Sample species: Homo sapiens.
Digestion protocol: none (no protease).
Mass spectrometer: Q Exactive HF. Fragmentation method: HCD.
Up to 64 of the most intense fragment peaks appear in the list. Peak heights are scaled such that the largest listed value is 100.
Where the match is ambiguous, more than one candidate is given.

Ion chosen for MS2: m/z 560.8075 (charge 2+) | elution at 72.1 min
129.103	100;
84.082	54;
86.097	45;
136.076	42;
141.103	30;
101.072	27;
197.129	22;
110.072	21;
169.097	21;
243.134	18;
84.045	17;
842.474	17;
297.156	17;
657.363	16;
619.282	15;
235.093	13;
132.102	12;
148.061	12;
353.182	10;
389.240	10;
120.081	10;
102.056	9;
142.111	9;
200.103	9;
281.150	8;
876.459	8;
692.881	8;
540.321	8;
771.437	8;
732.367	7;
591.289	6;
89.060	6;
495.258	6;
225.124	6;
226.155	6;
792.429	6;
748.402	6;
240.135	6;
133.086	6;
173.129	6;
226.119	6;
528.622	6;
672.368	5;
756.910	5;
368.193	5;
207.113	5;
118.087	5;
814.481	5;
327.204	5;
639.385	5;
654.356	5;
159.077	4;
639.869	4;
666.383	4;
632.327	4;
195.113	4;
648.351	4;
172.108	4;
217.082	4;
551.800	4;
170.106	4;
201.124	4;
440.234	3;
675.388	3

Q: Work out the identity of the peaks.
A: a1 = 84.045 | Imm-K-NH3 = 84.082 | Imm-L/I = 86.097 | Imm-Q = 101.072 | Imm-E = 102.056 | Imm-H = 110.072 | y1 = 132.102 | a2 = 197.129 | b2-H2O = 207.113 | b2 = 225.124 | y2-H2O = 243.134 | b3 = 353.182 | y3 = 389.240 | y7-NH3²⁺ = 440.234 | b8²⁺ = 495.258 | precursor-H2O²⁺ = 551.800 | a5 = 591.289 | b5 = 619.282 | y5 = 639.385 | b6 = 732.367

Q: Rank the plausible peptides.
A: [-17.0265]-QLQEHIKEL (prob. 98%)

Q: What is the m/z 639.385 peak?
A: That's y5 at m/z 639.385, in other words the last 5 residues (HIKEL), charge 1+.

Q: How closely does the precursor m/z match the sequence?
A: With a calculated m/z of 560.8035, the error comes to +7.2 ppm.